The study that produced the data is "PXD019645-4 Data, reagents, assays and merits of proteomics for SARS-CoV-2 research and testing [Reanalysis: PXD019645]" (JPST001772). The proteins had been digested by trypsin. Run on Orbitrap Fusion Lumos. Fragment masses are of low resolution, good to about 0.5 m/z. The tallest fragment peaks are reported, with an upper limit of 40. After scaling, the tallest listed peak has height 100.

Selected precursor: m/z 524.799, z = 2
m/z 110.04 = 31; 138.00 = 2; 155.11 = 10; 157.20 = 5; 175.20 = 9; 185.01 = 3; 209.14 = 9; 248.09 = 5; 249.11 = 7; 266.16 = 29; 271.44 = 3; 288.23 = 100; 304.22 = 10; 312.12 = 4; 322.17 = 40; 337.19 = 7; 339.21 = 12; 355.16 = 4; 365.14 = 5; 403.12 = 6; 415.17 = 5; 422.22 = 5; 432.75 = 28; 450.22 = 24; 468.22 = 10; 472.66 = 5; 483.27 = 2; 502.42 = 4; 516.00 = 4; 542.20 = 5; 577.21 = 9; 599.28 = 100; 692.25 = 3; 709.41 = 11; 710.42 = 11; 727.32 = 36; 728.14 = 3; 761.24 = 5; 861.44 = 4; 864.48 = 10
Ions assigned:
| m/z | ion |
|---|---|
| 175.20 | y1 |
| 288.23 | y2 |
| 403.12 | y3 |
| 502.42 | y4 |
| 599.28 | y5 |
| 727.32 | y6 |
| 864.48 | y7 |
| 432.75 | y7++ |
| 468.22 | y8++ |
| 185.01 | b2 |
| 322.17 | b3 |
| 450.22 | b4 |
| 761.24 | b7 |
| 709.41 | y6-H2O |
| 304.22 | b3-H2O |
| 422.22 | a4 |
| 516.00 | prec-H2O++ |
| 110.04 | imm(H) |
| 728.14 | y6 isotope |
Top candidate: LAHQPVDLR
Estimated confidence: 0.99
Formula: C46H77N15O13; Share of listed intensity explained: 75%; Cleavages seen: 8 of 8; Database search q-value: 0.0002; Observed mass: 1047.583 Da